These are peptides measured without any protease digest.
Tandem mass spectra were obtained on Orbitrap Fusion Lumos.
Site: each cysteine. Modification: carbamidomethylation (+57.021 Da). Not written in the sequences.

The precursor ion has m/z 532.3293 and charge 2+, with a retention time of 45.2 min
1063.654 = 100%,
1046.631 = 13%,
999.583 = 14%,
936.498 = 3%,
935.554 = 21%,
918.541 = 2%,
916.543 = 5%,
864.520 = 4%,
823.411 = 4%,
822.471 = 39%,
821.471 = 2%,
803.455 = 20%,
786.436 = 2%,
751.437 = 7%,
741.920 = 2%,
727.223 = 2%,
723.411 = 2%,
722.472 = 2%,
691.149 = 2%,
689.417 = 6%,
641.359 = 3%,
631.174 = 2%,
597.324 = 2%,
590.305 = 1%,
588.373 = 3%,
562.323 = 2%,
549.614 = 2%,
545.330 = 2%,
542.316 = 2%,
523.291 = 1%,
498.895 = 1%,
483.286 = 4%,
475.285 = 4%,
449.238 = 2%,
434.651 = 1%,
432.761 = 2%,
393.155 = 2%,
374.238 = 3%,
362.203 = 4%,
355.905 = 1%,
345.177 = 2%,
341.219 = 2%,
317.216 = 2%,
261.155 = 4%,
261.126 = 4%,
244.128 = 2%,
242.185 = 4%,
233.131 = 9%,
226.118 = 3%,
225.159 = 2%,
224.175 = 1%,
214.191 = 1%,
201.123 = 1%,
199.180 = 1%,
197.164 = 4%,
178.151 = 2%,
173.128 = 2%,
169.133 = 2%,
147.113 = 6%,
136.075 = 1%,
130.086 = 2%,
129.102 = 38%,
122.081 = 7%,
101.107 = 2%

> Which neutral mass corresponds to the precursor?
With 1.00728 as the proton mass, (m/z − 1.00728) × 2 = 1062.644 Da.

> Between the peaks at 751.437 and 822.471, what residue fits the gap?
The gap amounts to 71.034; the matching residue is alanine (A) at residue mass 71.037.

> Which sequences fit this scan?
KLAYTLLNK [98%]

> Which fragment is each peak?
y1 (147.113), y2 (261.155), y3 (374.238), y5 (588.373), y6 (751.437), y7 (822.471), y8 (935.554), b2 (242.185), y1-H2O (129.102), y1-NH3 (130.086), y2-NH3 (244.128), y8-NH3 (918.541), b2-H2O (224.175), b2-NH3 (225.159), a1 (101.107), a2 (214.191), precursor (1063.654), int(LLN) (341.219), int(LAYT) (449.238), Y immonium (136.075)